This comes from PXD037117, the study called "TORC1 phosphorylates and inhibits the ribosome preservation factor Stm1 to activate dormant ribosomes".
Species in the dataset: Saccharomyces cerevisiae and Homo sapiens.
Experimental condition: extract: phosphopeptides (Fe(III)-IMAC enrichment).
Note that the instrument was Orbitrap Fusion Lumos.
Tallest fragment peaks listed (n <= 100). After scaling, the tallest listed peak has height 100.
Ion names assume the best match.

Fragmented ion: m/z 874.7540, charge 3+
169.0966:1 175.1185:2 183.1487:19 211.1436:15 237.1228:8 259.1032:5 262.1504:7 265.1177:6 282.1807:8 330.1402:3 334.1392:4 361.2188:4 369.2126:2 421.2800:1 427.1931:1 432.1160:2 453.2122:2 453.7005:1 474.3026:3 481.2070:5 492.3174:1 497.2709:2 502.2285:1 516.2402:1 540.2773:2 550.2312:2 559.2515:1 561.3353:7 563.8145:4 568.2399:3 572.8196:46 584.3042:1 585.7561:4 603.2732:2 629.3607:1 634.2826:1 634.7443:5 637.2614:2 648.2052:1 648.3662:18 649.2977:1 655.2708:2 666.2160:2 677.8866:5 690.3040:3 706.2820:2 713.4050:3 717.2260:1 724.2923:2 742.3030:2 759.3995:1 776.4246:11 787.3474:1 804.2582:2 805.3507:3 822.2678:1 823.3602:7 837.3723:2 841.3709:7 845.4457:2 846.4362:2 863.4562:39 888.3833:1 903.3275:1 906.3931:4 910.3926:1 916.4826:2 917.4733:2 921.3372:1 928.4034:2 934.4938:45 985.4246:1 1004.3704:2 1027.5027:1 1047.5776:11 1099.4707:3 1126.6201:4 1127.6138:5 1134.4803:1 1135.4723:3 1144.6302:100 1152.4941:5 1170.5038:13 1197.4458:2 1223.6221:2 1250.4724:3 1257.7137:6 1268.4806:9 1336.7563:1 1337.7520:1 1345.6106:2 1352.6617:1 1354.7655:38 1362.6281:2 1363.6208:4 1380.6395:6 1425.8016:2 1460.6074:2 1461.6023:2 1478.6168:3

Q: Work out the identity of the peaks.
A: 175.12 = y(1) +R | 262.15 = y(2) +S | 361.22 = y(3) +V | 474.30 = y(4) +L | 561.34 = y(5) +S | 648.37 = y(6) +S | 776.42 = y(7) +Q | 863.46 = y(8) +S | 934.49 = y(9) +A | 1047.58 = y(10) +L | 1144.63 = y(11) +P | 572.82 = y(11)²⁺ | 1257.71 = y(12) +L | 629.36 = y(12)²⁺ | 1354.77 = y(13) +P | 677.89 = y(13)²⁺ | 1425.80 = y(14) +A | 713.41 = y(14)²⁺ | 265.12 = b(2) +TY | 432.12 = b(3) +S[Phospho] | 666.22 = b(5) +FS | 1197.45 = b(11) | 1268.48 = b(12) +A | 1478.62 = b(14) +PL | 759.40 = y(7)-NH3 | 845.45 = y(8)-H2O | 846.44 = y(8)-NH3 | 916.48 = y(9)-H2O | 917.47 = y(9)-NH3 | 1126.62 = y(11)-H2O | 1127.61 = y(11)-NH3 | 563.81 = y(11)-H2O²⁺ | 1336.76 = y(13)-H2O | 1337.75 = y(13)-NH3 | 334.14 = b(3)-H3PO4 | 481.21 = b(4)-H3PO4 | 568.24 = b(5)-H3PO4 | 648.21 = b(5)-H2O | 655.27 = b(6)-H3PO4 | 742.30 = b(7)-H3PO4 | 822.27 = b(7)-H2O | 841.37 = b(8)-H3PO4 | 921.34 = b(8)-H2O | 928.40 = b(9)-H3PO4 | 985.42 = b(10)-H3PO4 | 1099.47 = b(11)-H3PO4 | 1170.50 = b(12)-H3PO4 | 1250.47 = b(12)-H2O | 1380.64 = b(14)-H3PO4 | 1460.61 = b(14)-H2O | 1461.60 = b(14)-NH3 | 237.12 = a(2) | 169.10 = int. AP | 183.15 = int. PL-CO | 211.14 = int. PL | 259.10 = int. SGN | 282.18 = int. APL | 330.14 = int. SGNA | 369.21 = int. PLAS | 421.28 = int. PLPL | 492.32 = int. PLPLA | 497.27 = int. PLASQ | 584.30 = int. PLASQS

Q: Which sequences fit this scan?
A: TYS[Phospho]FSSSVSGNAPLPLASQSSLVSR
Reliability: probable, 90%